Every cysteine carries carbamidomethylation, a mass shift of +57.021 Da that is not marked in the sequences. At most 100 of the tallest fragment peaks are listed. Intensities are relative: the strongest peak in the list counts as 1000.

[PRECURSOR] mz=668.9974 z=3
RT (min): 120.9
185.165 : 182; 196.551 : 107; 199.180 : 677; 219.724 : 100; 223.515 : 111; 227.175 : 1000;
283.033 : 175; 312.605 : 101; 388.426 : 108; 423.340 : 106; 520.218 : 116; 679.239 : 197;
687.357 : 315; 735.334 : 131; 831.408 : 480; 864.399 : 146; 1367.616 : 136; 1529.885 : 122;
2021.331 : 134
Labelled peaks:
ion	m/z
y4	520.218
y7	831.408
b2	227.175
a2	199.180
int(PGMYDD)	679.239
Candidate: ILVPGMYDDVAPLTDEEK 0.60
Precursor neutral mass: 2003.970 Da

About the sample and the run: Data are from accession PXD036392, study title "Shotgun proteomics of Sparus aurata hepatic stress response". The sample was sourced from Sparus aurata. Digest: trypsin. The spectra were recorded on Q Exactive.